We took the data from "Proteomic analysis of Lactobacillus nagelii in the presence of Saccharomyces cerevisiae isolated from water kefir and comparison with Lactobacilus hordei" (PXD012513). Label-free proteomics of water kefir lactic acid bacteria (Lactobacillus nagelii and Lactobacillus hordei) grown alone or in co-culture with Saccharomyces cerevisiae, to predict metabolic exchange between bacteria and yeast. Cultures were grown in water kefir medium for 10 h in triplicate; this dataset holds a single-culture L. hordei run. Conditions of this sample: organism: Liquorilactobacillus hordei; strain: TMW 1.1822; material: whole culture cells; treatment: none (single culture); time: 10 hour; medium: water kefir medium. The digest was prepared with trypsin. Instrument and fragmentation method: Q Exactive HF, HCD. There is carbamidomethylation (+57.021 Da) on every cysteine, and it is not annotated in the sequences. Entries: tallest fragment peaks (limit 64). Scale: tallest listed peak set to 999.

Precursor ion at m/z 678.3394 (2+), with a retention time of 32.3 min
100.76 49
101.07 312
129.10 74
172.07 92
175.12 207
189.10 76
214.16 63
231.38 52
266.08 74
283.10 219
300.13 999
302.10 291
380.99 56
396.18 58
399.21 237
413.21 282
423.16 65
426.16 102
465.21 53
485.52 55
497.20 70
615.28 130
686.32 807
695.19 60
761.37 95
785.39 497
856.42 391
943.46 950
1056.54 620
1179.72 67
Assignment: NGQLSAVATDSHR (prob. 0.99)
Formula: C54H90N20O21
Monoisotopic mass: 1354.6589 Da
Error: +3.9 ppm
Source protein: Beta sliding clamp (BSQ49_00005, A0A3S6QR74)
Stretches of unproven order: N1-G2, T9-D10, S11-H12
Peak labels: 101.07: immonium Q | 172.07: b(2)+ | 175.12: y(1)+ | 283.10: b(3)-NH3+ | 300.13: b(3)+ | 399.21: y(3)+ | 413.21: b(4)+ | 497.20: y(4)-NH3+ | 615.28: y(5)+ | 686.32: y(6)+ | 785.39: y(7)+ | 856.42: y(8)+ | 943.46: y(9)+ | 1056.54: y(10)+